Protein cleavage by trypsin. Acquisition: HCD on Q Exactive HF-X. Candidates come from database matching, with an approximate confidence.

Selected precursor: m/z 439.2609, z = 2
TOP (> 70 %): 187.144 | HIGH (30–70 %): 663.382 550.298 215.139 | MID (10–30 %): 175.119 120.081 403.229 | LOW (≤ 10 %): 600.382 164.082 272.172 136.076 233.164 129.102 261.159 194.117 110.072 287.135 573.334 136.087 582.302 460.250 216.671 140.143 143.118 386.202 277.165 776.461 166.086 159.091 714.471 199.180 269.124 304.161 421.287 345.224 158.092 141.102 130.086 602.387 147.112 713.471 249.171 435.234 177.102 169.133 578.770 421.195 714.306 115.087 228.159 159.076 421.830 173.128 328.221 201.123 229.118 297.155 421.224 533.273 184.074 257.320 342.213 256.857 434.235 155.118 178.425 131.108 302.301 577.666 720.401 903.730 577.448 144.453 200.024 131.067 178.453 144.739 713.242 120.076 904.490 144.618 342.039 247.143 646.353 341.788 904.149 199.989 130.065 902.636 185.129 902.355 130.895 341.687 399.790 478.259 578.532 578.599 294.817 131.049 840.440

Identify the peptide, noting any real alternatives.
TLIFVER [99%]

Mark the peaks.
y1 +R (175.119), y2 +E (304.161), y3 +V (403.229), y4 +F (550.298), y5 +I (663.382), y6 +L (776.461), b2 +TL (215.139), b3 +I (328.221), y1-NH3 (158.092), y2-NH3 (287.135), y3-NH3 (386.202), y4-NH3 (533.273), y5-NH3 (646.353), a2 (187.144), internal VE-CO (201.123), internal VE (229.118), internal IF-CO (233.164), internal FV (247.143), internal IF (261.159), imm(F) (120.081)